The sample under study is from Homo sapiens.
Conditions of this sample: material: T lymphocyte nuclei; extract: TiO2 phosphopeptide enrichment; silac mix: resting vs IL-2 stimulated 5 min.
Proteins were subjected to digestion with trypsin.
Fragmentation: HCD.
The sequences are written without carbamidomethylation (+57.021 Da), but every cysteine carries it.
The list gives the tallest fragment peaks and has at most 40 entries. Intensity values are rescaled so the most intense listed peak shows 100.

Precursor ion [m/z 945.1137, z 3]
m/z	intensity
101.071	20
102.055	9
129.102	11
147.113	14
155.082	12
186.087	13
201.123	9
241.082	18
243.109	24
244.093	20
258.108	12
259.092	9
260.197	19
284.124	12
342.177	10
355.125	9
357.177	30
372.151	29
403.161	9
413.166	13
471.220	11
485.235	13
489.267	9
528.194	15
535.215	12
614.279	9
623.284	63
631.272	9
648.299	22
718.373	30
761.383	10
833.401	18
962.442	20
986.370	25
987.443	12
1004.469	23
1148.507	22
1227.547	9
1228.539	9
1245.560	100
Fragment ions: {"147.113": "y1", "260.197": "y2", "489.267": "y4", "718.373": "y6", "833.401": "y7", "962.442": "y8", "1148.507": "y10", "1245.560": "y11", "623.284": "y11^2", "357.177": "b3", "485.235": "b4", "648.299": "b5", "761.383": "b6", "1004.469": "b8", "129.102": "y1-H2O", "1227.547": "y11-H2O", "1228.539": "y11-NH3", "614.279": "y11-H2O^2", "631.272": "b5-NH3", "987.443": "b8-NH3", "201.123": "a2", "155.082": "PG internal", "186.087": "GQ internal", "241.082": "EE-H2O internal", "243.109": "QN internal", "244.093": "DQ internal", "258.108": "QE internal", "259.092": "EE internal", "284.124": "EPG internal", "342.177": "VGGQ internal", "372.151": "DQQ internal", "413.166": "EPGE internal", "471.220": "QNDL internal", "528.194": "PGEED internal", "535.215": "DQQY internal", "101.071": "imm Q", "102.055": "imm E"}
Shortlist:
* IDQQYLNEIVGGQEPGEEDTQNDLK isolated at M+1 | high, 90%
Share of listed intensity explained: 94%
Cleavages seen: 13 of 24
Order not shown by the fragments: I1-Q3, N7-E8, I9-E14, G16-E17, T20-Q21, N22-D23